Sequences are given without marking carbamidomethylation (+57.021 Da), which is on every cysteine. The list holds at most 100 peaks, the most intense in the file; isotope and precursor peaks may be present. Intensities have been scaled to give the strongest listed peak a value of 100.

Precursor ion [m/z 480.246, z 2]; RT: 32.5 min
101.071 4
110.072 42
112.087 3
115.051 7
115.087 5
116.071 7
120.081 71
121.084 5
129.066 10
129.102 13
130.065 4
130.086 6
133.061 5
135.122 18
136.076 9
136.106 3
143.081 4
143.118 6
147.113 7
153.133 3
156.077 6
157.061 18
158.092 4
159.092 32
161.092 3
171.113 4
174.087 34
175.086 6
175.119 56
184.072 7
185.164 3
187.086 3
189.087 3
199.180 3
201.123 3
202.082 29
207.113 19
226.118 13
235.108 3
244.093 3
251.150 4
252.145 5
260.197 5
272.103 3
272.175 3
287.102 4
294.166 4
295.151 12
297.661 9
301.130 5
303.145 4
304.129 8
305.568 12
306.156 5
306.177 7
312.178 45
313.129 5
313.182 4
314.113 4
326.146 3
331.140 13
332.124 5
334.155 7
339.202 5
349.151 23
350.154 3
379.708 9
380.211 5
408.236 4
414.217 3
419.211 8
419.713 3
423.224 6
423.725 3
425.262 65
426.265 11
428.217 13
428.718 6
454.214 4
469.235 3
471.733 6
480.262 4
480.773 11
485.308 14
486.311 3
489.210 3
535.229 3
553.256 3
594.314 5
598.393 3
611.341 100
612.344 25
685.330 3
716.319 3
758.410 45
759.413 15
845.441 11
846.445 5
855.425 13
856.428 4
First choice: NSFWIHR
Reliability: 99%
Mods: none | Calculated monoisotopic mass: 958.4773 Da | Explained intensity: 68% | Backbone bonds with an ion: 6 of 6 | Protein: Lysyl oxidase homolog 4 (Loxl4, Q924C6) | Residues: 243-249
Annotation: 175.119 (y1); 312.178 (y2); 425.262 (y3); 611.341 (y4); 306.177 (y4^2+); 758.410 (y5); 379.708 (y5^2+); 845.441 (y6); 423.224 (y6^2+); 202.082 (b2); 349.151 (b3); 535.229 (b4); 158.092 (y1-17); 294.166 (y2-18); 295.151 (y2-17); 408.236 (y3-17); 594.314 (y4-17); 297.661 (y4-17^2+); 414.217 (y6-18^2+); 184.072 (b2-18); 331.140 (b3-18); 332.124 (b3-17); 174.087 (a2); 471.733 (p-17^2+); 207.113 (internal-SF-28); 235.108 (internal-SF); 251.150 (internal-IH); 334.155 (internal-FW); 110.072 (H immonium); 112.087 (R-17 immonium); 120.081 (F immonium); 159.092 (W immonium); 121.084 (F immonium M+1); 313.182 (y2 M+1); 350.154 (b3 M+1); 380.211 (y5^2+ M+1); 423.725 (y6^2+ M+1); 426.265 (y3 M+1); 612.344 (y4 M+1); 759.413 (y5 M+1); 846.445 (y6 M+1)
Probable second peptide in the scan: STHYLTHLPQIK (3+, m/z 479.93): 147.113 (y1); 189.087 (b2); 260.197 (y2); 326.146 (b3); 485.308 (y4); 489.210 (b4); 598.393 (y5)

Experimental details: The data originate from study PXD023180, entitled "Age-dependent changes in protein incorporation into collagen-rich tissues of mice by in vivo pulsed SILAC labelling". This sample is of Mus musculus origin. Experimental condition: treatment: pulsed SILAC heavy lysine diet. Proteolytic enzyme: trypsin. Peptides were fragmented with HCD.